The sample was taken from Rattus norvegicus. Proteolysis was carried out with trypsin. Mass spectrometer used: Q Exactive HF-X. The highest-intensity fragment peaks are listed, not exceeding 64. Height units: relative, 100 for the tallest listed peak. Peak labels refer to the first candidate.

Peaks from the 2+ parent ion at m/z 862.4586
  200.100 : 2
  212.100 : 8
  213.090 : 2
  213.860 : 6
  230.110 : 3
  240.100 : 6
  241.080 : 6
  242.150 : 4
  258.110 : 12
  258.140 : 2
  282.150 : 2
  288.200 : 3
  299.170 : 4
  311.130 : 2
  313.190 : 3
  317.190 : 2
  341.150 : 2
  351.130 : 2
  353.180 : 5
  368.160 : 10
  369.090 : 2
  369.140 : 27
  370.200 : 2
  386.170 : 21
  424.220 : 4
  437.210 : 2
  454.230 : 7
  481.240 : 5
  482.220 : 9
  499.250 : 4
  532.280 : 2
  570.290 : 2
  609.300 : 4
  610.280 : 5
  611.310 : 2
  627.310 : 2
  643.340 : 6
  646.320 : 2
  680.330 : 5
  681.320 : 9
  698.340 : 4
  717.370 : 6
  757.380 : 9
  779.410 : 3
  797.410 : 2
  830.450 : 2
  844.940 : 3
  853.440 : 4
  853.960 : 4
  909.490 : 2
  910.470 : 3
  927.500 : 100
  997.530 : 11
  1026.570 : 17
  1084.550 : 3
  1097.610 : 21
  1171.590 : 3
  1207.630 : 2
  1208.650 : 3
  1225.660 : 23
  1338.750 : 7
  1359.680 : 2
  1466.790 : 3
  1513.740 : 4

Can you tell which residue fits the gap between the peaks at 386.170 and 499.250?
The spacing comes out at 113.080. That corresponds to leucine or isoleucine (L/I), residue mass 113.084.

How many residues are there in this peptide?
Number of residues: 16.

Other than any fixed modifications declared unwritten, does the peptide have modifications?
None.

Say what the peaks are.
a2 230.110 | b2-H2O 240.100 | b2-NH3 241.080 | int(QI) 242.150 | b2 258.110 | int(QAV) 299.170 | y3 317.190 | b3-H2O 368.160 | b3-NH3 369.140 | b3 386.170 | b4-H2O 481.240 | b4-NH3 482.220 | b4 499.250 | y5 532.280 | b5-H2O 609.300 | b5-NH3 610.280 | int(PIANSQ) 611.310 | b5 627.310 | y6 646.320 | b6-H2O 680.330 | b6-NH3 681.320 | b6 698.340 | y7 717.370 | b7-H2O 779.410 | b7 797.410 | y8 830.450 | parent-H2O^2+ 853.440 | parent-NH3^2+ 853.960 | y9-H2O 909.490 | y9-NH3 910.470 | y9 927.500 | y10 1026.570 | y11 1097.610 | y12-NH3 1208.650 | y12 1225.660 | y13 1338.750 | y14 1466.790

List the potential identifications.
QEQIQAVPIANSQAAR (99%)

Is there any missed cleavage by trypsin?
Count: 0.

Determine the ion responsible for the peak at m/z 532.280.
m/z 532.280, ion y5, the last 5 residues (SQAAR), charge 1+.

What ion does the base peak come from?
m/z 927.500 = y9; the last 9 residues (PIANSQAAR), charge 1+.